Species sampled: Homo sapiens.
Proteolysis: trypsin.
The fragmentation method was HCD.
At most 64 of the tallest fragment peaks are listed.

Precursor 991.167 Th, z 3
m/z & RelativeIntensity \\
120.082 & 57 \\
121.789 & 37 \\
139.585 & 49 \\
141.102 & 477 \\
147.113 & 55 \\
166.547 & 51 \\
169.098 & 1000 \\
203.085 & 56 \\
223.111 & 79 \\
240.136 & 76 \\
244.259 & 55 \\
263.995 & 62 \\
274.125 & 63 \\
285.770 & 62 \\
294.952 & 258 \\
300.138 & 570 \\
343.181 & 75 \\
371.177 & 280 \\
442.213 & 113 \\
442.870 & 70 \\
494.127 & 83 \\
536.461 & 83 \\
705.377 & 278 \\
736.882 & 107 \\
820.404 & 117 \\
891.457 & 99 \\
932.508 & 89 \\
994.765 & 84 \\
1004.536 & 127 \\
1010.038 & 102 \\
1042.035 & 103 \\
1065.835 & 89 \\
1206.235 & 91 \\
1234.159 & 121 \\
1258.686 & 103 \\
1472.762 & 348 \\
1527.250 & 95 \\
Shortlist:
- PAMAATSFILM[Oxidation]TTFPNKELADESQTLK (prob. 0.90)
Theoretical neutral mass: 2970.4718 Da; Backbone bonds with an ion: 10 of 26; Order not shown by the fragments: P1-A2, T6-F14, P15-E18, E22-L26
Identified fragments: 120.082 is Imm-F, 141.102 is a2, 147.113 is y1, 169.098 is b2, 203.085 is internal-AM, 274.125 is internal-AMA, 300.138 is b3, 343.181 is a4, 371.177 is b4, 442.213 is b5, 705.377 is y6, 736.882 is y13 2+, 820.404 is y7, 891.457 is y8, 1004.536 is y9, 1472.762 is y13